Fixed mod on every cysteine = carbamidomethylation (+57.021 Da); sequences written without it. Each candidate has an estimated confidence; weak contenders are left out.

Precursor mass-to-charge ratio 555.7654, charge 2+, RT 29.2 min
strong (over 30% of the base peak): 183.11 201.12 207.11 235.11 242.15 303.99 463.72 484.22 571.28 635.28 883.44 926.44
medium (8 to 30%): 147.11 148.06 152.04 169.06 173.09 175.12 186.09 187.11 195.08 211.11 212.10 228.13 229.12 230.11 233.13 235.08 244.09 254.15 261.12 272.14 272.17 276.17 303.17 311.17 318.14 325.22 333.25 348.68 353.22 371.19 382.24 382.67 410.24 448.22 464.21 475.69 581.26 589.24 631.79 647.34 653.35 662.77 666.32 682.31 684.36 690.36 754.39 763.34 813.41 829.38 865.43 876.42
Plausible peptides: {"AYLQPM(+15.99)DTR": "98%"}
Formula: C47H75N13O16S
Theoretical neutral mass: 1109.5175 Da
Backbone bonds with an ion: 5 of 8
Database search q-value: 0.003
Protein match: Trafficking protein particle complex subunit 13 (TRAPPC13, A7MB76)
Measured neutral mass: 1109.516 Da
Order not shown by the fragments: A1-Y2, P5-D7
Peak assignments:
y1: 175.12
y2: 276.17
y5: 635.28
y5^2: 318.14
y6: 763.34
y7: 876.42
b2: 235.11
y5-CH4SO: 571.28
a2: 207.11

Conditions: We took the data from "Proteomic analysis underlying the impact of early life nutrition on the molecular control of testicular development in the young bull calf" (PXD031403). Sampled organism(s): Bos taurus. The sample: material: testes parenchyma. The protein sample was treated with trypsin for digestion. Precursors were fragmented using HCD; instrument: Q Exactive.